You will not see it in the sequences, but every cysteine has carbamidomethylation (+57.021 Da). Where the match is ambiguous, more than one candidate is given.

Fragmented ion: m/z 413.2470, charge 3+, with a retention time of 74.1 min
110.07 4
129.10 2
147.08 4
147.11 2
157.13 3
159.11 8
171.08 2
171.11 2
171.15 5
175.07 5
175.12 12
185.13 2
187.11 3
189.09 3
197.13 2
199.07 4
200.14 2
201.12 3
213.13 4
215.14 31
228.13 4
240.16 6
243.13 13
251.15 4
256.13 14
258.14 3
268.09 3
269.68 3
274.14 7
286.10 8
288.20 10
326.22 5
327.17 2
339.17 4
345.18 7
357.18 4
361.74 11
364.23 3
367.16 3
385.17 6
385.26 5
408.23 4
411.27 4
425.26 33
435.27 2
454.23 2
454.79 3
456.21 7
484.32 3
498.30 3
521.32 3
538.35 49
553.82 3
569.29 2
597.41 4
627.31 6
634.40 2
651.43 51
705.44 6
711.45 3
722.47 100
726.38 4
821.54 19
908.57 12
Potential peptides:
- IESSVALLHLR (very strong)
Theoretical neutral mass: 1236.7190 Da | Precursor mass error: +0.1 ppm | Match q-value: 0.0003 | Protein: Adenylate cyclase (CYR1, P08678) | Order not fixed by the main ion series: I1-E2
Fragment ions:
y6 722.47
y5 651.43
y4 538.35
y3 425.26
a2 215.14
y7 821.54
SSV-H2O internal 256.13
b2 243.13
y8 908.57
y1 175.12
y6++ 361.74
y2 288.20
SV-CO internal 159.11
SSVA internal 345.18
SSV internal 274.14
y6-NH3 705.44
SS internal 175.07
y5++ 326.22
y3-NH3 408.23
SS-CO internal 147.08
y3++ 213.13
y7++ 411.27
LH internal 251.15
Imm-H 110.07
SV internal 187.11
y8++ 454.79
y9++ 498.30
SVA internal 258.14
y4++ 269.68
y4-NH3 521.32
LLH internal 364.23
y10-H2O++ 553.82
AL-CO internal 157.13
y5-NH3 634.40
b6-H2O 569.29
ALLH internal 435.27
AL internal 185.13
VA internal 171.11

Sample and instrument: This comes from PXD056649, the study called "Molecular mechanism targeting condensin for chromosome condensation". The sample is from Saccharomyces cerevisiae. The digest was prepared with trypsin. Instrument = Orbitrap Fusion Lumos.